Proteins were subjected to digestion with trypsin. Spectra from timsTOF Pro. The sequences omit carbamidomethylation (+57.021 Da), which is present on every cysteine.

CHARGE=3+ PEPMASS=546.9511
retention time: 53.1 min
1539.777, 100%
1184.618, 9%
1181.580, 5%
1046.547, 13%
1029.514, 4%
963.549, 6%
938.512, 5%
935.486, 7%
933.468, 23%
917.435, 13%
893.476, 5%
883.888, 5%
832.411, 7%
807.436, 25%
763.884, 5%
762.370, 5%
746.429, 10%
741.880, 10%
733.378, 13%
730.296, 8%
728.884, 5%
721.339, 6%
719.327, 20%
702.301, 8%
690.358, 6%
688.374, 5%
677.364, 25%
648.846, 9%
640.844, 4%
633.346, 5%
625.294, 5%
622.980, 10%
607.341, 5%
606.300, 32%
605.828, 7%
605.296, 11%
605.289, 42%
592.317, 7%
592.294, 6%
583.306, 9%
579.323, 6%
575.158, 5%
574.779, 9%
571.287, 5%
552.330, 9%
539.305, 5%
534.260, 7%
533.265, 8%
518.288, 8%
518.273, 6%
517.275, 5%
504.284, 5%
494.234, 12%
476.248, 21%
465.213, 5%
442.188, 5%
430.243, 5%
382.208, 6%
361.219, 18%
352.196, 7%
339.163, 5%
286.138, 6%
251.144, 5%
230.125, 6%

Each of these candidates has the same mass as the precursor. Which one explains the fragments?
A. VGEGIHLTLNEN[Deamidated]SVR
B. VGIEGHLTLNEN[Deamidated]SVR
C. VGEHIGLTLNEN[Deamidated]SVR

Best fit: A
For the b and y ions, the match counts are 14 for A, 11 for B and 12 for C.

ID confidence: 99%
Annotation: 361.219 [y3], 476.248 [y4], 605.289 [y5], 719.327 [y6], 832.411 [y7], 933.468 [y8], 1046.547 [y9], 592.317 [y10^2+], 648.846 [y11^2+], 677.364 [y12^2+], 741.880 [y13^2+], 1539.777 [y14], 286.138 [b3], 807.436 [b8], 702.301 [y6-17], 1029.514 [y9-17], 583.306 [y10-18^2+], 733.378 [y13-17^2+], 688.374 [b7-18], 352.196 [HLT internal]